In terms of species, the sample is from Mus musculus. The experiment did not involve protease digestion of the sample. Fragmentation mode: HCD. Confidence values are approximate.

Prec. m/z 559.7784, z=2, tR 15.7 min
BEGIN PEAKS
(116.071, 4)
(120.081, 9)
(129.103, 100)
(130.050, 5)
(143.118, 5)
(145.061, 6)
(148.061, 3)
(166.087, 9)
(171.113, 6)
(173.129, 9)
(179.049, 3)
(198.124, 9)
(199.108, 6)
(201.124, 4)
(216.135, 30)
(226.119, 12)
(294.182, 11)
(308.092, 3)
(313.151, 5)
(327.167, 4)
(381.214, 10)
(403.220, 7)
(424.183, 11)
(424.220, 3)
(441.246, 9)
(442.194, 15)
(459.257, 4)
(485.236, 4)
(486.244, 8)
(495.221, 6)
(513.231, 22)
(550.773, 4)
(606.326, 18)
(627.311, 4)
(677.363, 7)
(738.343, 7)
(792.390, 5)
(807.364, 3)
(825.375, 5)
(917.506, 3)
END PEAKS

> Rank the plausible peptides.
(-17.03)-QSKDAPQSKF 99%

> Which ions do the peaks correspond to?
166.09 y1; 294.18 y2; 381.21 y3; 606.33 y5; 677.36 y6; 792.39 y7; 327.17 b3; 442.19 b4; 513.23 b5; 738.34 b7; 825.38 b8; 424.18 b4-H2O; 495.22 b5-H2O; 807.36 b8-H2O; 485.24 a5; 550.77 p-H2O++; 313.15 internal-PQS; 441.25 internal-PQSK; 120.08 immonium F

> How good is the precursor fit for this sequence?
The calculated m/z equals 559.7775; accordingly, the error equals +1.7 ppm.

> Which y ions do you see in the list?
y1, y2, y3, y5, y6 and y7.